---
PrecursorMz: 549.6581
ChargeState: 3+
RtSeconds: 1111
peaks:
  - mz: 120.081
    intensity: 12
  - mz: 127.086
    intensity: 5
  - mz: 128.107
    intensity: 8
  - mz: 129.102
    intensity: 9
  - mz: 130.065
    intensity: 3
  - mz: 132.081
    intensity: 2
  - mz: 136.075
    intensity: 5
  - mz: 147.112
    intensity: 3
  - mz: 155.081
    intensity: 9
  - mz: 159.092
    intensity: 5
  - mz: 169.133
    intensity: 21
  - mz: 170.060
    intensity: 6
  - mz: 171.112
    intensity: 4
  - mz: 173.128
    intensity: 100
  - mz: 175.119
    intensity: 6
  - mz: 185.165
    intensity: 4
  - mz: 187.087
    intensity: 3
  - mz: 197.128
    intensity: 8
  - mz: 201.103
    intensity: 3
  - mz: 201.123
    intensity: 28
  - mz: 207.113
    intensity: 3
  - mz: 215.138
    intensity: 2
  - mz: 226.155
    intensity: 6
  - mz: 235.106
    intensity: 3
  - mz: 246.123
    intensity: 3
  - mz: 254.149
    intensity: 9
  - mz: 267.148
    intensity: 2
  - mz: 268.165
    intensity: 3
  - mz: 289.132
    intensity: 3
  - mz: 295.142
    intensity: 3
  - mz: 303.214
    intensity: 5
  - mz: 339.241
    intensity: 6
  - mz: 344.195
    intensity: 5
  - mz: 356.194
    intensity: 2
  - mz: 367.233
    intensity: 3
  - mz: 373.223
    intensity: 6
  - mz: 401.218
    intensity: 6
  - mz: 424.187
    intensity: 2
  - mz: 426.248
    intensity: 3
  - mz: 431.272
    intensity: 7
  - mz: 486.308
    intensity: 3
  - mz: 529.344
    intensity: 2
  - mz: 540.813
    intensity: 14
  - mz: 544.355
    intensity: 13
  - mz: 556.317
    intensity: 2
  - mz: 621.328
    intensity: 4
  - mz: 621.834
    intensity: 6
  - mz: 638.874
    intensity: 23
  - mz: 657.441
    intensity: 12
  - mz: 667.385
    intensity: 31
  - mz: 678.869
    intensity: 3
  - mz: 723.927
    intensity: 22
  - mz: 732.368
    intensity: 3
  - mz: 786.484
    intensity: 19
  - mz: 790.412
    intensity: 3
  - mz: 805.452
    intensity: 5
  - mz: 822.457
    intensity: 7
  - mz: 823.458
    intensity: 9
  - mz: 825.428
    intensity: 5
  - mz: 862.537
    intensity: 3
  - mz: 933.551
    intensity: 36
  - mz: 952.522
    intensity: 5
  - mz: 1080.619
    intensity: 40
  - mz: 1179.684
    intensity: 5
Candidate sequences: {"TVIGPVFFEIIQRK": 0.99}
Chemical formula: C79H127N19O19
Calculated mass: 1645.9556 Da
Precursor error: -1.9 ppm
Bond coverage: 12 of 13
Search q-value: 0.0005
Precursor neutral mass: 1645.952 Da
Residues whose order the peaks leave open: T1-V2
Ion assignments: F immonium 120.081; int. GP-CO 127.086; y1-H2O 129.102; y1 147.112; int. GP 155.081; int. PV-CO 169.133; int. IG 171.112; a2 173.128; int. PV 197.128; b2 201.123; int. GPV 254.149; int. FF-CO 267.148; int. IGP 268.165; int. FF 295.142; y2 303.214; int. PVF 344.195; int. VIGP 367.233; int. GPVF 401.218; int. FFE 424.187; y3 431.272; y8 2+ 540.813; y4 544.355; y10 2+ 638.874; y5 657.441; y11 2+ 667.385; y12 2+ 723.927; y6 786.484; y7 933.551; y8 1080.619; y9 1179.684

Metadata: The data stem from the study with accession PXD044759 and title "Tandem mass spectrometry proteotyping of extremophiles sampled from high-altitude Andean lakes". Recorded for this sample: organism: unclassified Chromatiaceae bacterium; strain: isolate SS13; material: cells. For digestion, trypsin was used. Instrument of acquisition: Q Exactive HF.